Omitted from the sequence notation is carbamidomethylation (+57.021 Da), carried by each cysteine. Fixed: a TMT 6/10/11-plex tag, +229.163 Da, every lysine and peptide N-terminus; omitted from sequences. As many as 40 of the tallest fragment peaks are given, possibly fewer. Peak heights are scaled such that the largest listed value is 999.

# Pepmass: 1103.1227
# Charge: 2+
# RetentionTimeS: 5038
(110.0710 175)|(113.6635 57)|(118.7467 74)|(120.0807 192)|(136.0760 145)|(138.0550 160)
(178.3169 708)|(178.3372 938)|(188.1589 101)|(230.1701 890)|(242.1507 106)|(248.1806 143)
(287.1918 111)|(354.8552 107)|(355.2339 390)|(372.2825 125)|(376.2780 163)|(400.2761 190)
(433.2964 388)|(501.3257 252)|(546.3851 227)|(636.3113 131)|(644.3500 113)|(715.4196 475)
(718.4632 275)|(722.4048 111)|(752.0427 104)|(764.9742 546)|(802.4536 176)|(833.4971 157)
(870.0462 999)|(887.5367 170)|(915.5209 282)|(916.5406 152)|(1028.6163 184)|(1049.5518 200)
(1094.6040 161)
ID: GLTVDSILQTDDATLGK
Estimated confidence: 99%
PTMs: only the fixed ones
Formula: C90[13C]8H167N21[15N]2O33
Calculated monoisotopic mass: 2204.2306 Da
Mass error: +0.1 ppm
Bond coverage: 13 of 16
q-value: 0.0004
Taxon: Homo sapiens
Observed mass: 2204.231 Da
Order not fixed by the main ion series: V4-D5, T10-D11, A13-T14
Marked peaks: 230.17 intact tag | 287.19 b1 | 355.23 internal ILQ | 372.28 a2 | 376.28 y1 | 400.28 b2 | 433.30 y2 | 501.33 b3 | 546.39 y3 | 715.42 b5 | 718.46 y5 | 802.45 b6 | 833.50 y6 | 887.54 a7 | 915.52 b7 | 1028.62 b8 | 1049.55 y8 | 1094.60 precursor-NH3++

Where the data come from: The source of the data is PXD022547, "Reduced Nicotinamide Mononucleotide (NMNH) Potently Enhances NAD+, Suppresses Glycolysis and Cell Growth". The sample analysed here came from Homo sapiens. Sample details: material: cultured cells. Enzymatic digestion was performed using trypsin. Spectra were recorded on Orbitrap Fusion Lumos using HCD fragmentation.